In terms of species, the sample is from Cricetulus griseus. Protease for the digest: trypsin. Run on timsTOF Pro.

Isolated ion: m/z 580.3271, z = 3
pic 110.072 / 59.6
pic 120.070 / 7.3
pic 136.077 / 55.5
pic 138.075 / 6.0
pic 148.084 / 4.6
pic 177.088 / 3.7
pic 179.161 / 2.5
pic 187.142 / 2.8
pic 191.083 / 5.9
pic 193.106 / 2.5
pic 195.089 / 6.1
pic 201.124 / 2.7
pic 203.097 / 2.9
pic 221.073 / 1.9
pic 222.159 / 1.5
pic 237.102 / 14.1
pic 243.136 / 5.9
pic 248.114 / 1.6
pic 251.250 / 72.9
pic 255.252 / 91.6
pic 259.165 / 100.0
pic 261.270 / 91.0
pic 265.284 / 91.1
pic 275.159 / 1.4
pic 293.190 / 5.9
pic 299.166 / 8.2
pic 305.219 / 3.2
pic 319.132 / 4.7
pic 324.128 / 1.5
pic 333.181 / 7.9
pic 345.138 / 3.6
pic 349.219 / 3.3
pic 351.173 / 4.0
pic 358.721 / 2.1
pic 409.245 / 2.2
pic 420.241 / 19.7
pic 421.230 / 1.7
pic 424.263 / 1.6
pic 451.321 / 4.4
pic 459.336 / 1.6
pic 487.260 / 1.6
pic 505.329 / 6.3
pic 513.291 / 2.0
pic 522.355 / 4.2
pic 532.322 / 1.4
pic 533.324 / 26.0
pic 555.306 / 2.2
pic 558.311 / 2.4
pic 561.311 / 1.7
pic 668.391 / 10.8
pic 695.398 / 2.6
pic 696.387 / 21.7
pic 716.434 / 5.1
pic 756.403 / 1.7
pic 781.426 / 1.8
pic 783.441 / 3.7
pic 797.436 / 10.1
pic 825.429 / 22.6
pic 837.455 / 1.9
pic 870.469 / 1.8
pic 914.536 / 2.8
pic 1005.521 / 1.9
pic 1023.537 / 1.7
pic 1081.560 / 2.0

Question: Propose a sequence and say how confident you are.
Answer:
1. [TMTpro]-DLYEPTHGAK[TMTpro]: 0.99

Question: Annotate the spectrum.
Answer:
immonium H 110.072
immonium Y 136.077
y4^2 358.721
y5^2 409.245
b1 420.241
y1 451.321
a2 505.329
y7-H2O^2 513.291
y2 522.355
b2 533.324
a3 668.391
b3 696.387
y4 716.434
a4 797.436
b4 825.429
y6 914.536
b6-H2O 1005.521
b6 1023.537

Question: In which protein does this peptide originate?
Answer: Bifunctional 3'-phosphoadenosine 5'-phosphosulfate synthase 1 (LOC100762413, A0A9J7HAI8), residues 535 to 544 (shared; other genes: 3).